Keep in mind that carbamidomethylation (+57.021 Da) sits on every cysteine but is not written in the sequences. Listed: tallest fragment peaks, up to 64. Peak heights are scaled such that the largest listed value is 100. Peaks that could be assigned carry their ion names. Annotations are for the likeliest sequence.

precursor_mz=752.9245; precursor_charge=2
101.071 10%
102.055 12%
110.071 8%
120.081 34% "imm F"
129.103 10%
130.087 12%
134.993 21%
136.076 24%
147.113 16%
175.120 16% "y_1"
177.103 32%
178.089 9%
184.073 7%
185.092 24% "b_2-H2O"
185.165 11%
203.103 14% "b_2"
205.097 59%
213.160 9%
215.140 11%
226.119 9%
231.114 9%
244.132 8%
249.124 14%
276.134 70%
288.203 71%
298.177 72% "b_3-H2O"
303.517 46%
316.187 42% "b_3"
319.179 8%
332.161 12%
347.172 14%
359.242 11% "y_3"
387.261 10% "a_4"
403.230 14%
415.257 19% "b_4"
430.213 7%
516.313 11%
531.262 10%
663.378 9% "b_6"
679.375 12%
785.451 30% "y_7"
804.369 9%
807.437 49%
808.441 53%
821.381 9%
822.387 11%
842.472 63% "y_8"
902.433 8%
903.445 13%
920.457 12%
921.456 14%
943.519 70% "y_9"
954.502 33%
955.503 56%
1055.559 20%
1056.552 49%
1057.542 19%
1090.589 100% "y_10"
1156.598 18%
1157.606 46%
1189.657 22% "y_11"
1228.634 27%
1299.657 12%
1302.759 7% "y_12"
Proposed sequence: TTLVFTGPLTDLAR 0.99
Calculated monoisotopic mass: 1503.8297 Da
Protein: Nucleoside hydrolase (KB449_10015, A0ABT6TEN3)
Observed mass: 1503.834 Da
Order not fixed by the main ion series: P8-D11, L12-A13
Probable co-eluting peptide: GFATTAFGAYLDLR/2 at m/z 751.89, with 205.097 = b_2 | 276.134 = b_3 | 288.203 = y_2 | 403.230 = y_3 | 516.313 = y_4 | 679.375 = y_5 | 807.437 = y_7 | 954.502 = y_8

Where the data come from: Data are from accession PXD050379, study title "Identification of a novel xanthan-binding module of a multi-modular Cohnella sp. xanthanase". Organism: Cohnella sp. Recorded for this sample: strain: 56 VKM B-36720; genome: JAZDQE000000000; material: culture supernatant (secretome); extract: in-gel tryptic digest. Enzyme used for proteolysis: trypsin. Fragmentation by HCD; spectra measured on Q Exactive HF.